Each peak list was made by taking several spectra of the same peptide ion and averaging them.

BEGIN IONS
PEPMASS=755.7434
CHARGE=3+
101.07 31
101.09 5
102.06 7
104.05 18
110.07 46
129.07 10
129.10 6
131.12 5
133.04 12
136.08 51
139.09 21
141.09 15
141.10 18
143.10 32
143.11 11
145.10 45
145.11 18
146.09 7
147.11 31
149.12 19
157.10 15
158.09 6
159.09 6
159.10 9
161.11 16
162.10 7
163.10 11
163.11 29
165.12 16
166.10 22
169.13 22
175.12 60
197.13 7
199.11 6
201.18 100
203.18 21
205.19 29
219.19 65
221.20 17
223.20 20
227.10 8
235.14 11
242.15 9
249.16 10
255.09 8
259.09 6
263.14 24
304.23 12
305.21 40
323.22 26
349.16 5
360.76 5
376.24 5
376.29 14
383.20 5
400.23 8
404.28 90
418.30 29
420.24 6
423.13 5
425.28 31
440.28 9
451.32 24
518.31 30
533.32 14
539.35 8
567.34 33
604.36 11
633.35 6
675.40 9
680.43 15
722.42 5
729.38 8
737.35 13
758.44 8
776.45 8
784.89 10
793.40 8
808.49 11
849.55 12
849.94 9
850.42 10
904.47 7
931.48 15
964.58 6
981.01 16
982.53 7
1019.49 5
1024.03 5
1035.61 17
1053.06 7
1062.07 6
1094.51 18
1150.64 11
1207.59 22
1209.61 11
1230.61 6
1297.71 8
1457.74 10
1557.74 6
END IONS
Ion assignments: 175.12: y1, 360.76: y3++, 849.55: y4, 425.28: y4++, 964.58: y5, 1035.61: y6, 518.31: y6++, 1150.64: y7, 1297.71: y8, 1457.74: y9, 729.38: y9++, 793.40: y10++, 849.94: y11++, 931.48: y12++, 404.28: b1, 567.34: b2, 680.43: b3, 808.49: b4, 1230.61: b7, 158.09: y1-NH3, 784.89: y10-NH3++, 376.29: a1, 539.35: a2, 423.13: int(C[+57.0215]FD), 101.07: imm. Q, 102.06: imm. E, 133.04: imm. C(cam), 136.08: imm. Y, 305.21: whole tag
Matches:
1) [+304.2054]-VYLQC[+57.0215]FDADELK[+304.2054]R (0.99)
Formula: C87[13C]14H161N25[15N]2O29S
Calculated mass: 2264.2085 Da
From protein: Glycerophosphodiester phosphodiesterase, periplasmic (glpQ, P09394)
Residues: 205-217
Taxon: Escherichia coli
Residues whose order the peaks leave open: L11-K12

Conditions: This sample is of Escherichia coli origin. Ion dissociation was performed by HCD.